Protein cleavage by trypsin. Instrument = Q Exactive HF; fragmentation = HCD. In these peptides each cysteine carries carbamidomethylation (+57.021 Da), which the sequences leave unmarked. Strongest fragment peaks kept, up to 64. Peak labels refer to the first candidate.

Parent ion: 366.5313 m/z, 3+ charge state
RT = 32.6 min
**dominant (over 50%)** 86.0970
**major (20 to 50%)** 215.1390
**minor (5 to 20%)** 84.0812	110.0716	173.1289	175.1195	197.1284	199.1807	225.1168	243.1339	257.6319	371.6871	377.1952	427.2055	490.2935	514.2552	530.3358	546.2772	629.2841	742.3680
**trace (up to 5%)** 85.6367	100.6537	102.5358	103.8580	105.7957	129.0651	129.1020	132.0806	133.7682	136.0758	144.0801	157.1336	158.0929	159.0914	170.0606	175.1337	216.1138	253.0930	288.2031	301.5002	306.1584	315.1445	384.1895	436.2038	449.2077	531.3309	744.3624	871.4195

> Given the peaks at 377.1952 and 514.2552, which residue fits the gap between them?
The separation is 137.0600, consistent with histidine (H) at residue mass 137.0589.

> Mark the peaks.
175.1195: y1 +R, 306.1584: y2 +M, 377.1952: y3 +A, 514.2552: y4 +H, 257.6319: y4++, 629.2841: y5 +D, 315.1445: y5++, 742.3680: y6 +I, 371.6871: y6++, 871.4195: y7 +E, 436.2038: y7++, 158.0929: y1-NH3, 427.2055: y7-H2O++, 199.1807: a2, 215.1390: internal IE-CO, 243.1339: internal IE, 253.0930: internal DH, 86.0970: immonium L/I, 110.0716: immonium H

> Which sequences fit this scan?
IIEIDHAMR
Estimated probability: 0.99

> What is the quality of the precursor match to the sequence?
m/z calculated: 366.5306. Resulting error: +2.0 ppm.

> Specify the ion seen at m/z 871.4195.
m/z 871.4195 is labelled y7, which refers to the last 7 residues (EIDHAMR), charge 1+.